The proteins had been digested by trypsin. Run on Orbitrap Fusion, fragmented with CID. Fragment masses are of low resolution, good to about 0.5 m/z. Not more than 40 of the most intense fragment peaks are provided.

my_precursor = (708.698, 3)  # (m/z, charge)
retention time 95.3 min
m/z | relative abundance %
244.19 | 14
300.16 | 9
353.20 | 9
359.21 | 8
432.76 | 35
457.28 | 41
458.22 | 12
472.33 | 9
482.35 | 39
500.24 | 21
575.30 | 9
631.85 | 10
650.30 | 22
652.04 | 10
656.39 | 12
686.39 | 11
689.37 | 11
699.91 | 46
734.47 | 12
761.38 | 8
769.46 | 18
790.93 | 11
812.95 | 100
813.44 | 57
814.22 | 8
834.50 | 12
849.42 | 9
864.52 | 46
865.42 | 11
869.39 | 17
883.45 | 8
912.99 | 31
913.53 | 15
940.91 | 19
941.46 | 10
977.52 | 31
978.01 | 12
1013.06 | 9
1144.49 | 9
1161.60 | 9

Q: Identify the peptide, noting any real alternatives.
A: VAESISC[Carbamidomethyl]DIWVPATLHAVR - 99%

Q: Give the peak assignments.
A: 864.52 (y8); 432.76 (y8²⁺); 575.30 (y10²⁺); 631.85 (y11²⁺); 689.37 (y12²⁺); 769.46 (y13²⁺); 812.95 (y14²⁺); 869.39 (y15²⁺); 912.99 (y16²⁺); 977.52 (y17²⁺); 652.04 (y17³⁺); 1013.06 (y18²⁺); 300.16 (b3); 500.24 (b5); 1161.60 (b10); 359.21 (a4); 472.33 (a5); 482.35 (y4 or y9²⁺); 865.42 (y8+i)

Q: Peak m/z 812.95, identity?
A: The identity of the m/z 812.95 peak is y14²⁺: the last 14 residues (SCDIWVPATLHAVR), charge 2+.

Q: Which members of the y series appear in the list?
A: y8, y10, y11, y12, y13, y14, y15, y16, y17 and y18.

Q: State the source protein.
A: Ferredoxin--nitrite reductase, chloroplastic (AB1Y20_004709, A0AB34IXA9), residues 311 to 329.

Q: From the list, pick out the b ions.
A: b3, b5 and b10.